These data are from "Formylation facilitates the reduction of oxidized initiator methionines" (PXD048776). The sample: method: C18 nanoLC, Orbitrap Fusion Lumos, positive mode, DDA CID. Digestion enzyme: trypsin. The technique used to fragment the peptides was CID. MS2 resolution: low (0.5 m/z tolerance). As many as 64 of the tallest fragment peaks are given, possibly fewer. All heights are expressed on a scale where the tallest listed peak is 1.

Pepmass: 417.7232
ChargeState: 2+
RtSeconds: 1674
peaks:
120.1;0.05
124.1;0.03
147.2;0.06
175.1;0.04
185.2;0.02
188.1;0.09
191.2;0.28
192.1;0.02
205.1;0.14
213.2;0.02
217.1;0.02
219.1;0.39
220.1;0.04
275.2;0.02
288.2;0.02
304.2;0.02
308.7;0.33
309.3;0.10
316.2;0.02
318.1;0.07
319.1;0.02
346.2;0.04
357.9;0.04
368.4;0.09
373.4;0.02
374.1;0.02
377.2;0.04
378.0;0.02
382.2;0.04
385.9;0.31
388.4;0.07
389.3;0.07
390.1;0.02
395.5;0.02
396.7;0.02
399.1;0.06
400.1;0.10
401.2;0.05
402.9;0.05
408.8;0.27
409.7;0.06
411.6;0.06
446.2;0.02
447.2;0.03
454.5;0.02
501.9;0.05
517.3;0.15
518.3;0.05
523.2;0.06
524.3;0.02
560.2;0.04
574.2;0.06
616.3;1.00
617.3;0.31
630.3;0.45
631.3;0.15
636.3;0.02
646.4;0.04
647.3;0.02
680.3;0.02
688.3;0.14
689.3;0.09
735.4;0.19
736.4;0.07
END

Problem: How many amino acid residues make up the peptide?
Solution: 7 residues.

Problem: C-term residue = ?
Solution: Lysine [K].

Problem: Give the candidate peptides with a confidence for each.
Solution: GM(ox)IELQK
Estimated confidence: 0.99
Other contenders: none in contention

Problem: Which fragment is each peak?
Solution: y5 = 630.3 | parent-H2O++ = 408.8 | y5 M+1 = 631.3 | y4 = 517.3 | b2 = 205.1 | b6 = 688.3 | b2-NH3 = 188.1 | y3 = 388.4 | b3 = 318.1 | y1 = 147.2 | y4 M+1 = 518.3 | b5 = 560.2 | b4 = 447.2 | y2 = 275.2

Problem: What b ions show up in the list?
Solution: b2, b3, b4, b5 and b6.

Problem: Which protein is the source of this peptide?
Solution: Methylglyoxal reductase DkgA (dkgA, Q8XBT6), residues 122 to 128.

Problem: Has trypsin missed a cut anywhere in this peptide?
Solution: No, none.

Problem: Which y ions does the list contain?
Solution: y1, y2, y3, y4 and y5.